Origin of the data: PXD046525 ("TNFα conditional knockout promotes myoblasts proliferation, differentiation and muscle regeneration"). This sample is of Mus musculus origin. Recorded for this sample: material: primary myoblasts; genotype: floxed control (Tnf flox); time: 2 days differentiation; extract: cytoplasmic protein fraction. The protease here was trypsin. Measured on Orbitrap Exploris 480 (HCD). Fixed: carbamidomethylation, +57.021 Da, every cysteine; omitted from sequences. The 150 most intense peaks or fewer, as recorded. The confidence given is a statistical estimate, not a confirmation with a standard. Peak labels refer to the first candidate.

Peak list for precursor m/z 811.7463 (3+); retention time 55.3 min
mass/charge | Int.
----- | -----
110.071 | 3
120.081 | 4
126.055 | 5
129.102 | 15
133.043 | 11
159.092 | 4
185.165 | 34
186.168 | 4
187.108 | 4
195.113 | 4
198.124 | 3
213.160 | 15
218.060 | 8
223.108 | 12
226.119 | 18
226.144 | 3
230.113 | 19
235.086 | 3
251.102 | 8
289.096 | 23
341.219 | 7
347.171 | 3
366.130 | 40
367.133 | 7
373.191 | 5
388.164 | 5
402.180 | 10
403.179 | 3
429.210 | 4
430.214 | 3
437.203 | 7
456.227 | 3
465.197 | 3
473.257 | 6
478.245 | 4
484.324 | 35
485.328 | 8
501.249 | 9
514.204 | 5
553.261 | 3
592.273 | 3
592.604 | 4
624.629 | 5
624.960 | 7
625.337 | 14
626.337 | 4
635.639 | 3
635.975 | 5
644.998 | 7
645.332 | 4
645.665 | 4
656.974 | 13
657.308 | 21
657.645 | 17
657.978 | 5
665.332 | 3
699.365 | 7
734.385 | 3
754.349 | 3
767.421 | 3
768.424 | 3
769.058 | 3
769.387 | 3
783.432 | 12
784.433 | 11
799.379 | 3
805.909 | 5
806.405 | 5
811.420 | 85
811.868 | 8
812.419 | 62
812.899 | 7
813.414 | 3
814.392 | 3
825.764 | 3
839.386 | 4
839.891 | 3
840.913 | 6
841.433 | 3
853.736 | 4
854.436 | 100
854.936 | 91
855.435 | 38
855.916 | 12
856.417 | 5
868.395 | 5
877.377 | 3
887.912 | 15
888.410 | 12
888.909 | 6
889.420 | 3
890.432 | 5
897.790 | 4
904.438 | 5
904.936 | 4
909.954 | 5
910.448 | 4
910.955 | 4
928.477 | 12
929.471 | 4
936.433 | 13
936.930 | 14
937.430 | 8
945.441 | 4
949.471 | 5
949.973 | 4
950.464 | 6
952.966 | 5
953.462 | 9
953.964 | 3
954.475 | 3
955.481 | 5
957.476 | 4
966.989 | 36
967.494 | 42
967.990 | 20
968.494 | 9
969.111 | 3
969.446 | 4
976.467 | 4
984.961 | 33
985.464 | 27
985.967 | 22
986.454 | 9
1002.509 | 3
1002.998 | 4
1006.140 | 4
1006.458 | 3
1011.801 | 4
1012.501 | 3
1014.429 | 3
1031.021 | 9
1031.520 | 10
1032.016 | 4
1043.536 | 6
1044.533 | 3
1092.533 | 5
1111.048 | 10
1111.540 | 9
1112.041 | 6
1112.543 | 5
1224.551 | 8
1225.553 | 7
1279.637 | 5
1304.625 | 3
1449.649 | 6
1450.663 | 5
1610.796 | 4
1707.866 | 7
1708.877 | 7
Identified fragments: 484.324 y4, 1043.536 y9, 805.909 y14²⁺, 1707.866 y15 +P, 854.436 y15²⁺, 966.989 y17²⁺ +PQ, 1002.509 y18²⁺ +A, 1031.021 y19²⁺ +G, 213.160 b2 +LV, 373.191 b3 +C, 501.249 b5 +GA, 909.954 y16-NH3²⁺, 185.165 a2, 473.257 a5, 226.119 internal GAP, 289.096 internal CGA, 388.164 internal VCQ, 429.210 internal PPYA, 110.071 imm(H), 133.043 imm(C(cam)), 186.168 a2+i, 485.328 y4+i, 806.405 y14²⁺+i, 854.936 y15²⁺+i, 855.435 y15²⁺+2i, 910.448 y16-NH3²⁺+i, 910.955 y16-NH3²⁺+2i, 967.494 y17²⁺+i, 967.990 y17²⁺+2i, 968.494 y17²⁺+3i, 1031.520 y19²⁺+i, 1032.016 y19²⁺+2i, 1044.533 y9+i, 1708.877 y15+i
Interpretation: LVCGAPQPPYAHVCQVGDPVLR
Match confidence: fairly confident
Chemical formula: C107H169N31O30S2 | Calculated monoisotopic mass: 2432.2093 Da | Error: +3.2 ppm | Order not shown by the fragments: L1-V2, P6-Q7, P9-V13, C14-D18, P19-R22